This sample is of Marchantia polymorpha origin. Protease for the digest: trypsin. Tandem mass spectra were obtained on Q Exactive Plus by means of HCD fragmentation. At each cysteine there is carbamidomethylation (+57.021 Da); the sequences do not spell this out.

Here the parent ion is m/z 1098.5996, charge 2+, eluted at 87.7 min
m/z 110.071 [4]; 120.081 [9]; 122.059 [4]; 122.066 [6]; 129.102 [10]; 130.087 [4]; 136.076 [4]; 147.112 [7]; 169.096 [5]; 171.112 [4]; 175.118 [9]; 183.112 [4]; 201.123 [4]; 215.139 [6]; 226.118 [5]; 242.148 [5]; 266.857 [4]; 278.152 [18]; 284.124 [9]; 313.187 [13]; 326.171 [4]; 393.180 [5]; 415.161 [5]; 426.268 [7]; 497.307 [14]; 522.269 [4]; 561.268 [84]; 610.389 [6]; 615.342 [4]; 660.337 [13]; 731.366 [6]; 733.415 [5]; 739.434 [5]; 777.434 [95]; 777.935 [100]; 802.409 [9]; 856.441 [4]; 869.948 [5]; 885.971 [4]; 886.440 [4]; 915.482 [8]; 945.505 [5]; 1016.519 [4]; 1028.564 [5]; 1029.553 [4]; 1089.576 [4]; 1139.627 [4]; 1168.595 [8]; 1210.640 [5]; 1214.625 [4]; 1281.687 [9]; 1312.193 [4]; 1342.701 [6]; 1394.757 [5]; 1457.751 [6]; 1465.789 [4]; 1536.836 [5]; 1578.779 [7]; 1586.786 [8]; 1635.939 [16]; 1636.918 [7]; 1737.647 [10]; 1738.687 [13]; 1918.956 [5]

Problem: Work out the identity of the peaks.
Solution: y1-H2O = 129.102, y1-NH3 = 130.087, y1 = 147.112, internal AAV = 242.148, y2 = 278.152, internal PAD = 284.124, b3 = 313.187, y3 = 393.180, internal PADM = 415.161, b4 = 426.268, b5 = 497.307, y5 = 561.268, b6 = 610.389, y6 = 660.337, y7 = 731.366, b14^2 = 733.415, b7 = 739.434, y8 = 802.409, y17^2 = 885.971, y9 = 915.482, y10 = 1028.564, prec-H2O^2 = 1089.576, y12 = 1214.625, b12 = 1281.687, y14 = 1457.751, b15 = 1536.836, y15 = 1586.786, b16 = 1635.939

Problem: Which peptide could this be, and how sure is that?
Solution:
#1 ALQLALEDKDAILAAVPADMK (confidence 99%)

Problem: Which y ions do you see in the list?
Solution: y1, y2, y3, y5, y6, y7, y8, y9, y10, y12, y14, y15 and y17.

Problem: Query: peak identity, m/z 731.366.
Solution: Peak at m/z 731.366, assigned y7: the last 7 residues (AVPADMK), charge 1+.

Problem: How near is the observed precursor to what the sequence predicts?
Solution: Expected m/z 1098.6009; deviation -1.1 ppm.

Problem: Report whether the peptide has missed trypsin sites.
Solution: 1 skipped, after K9.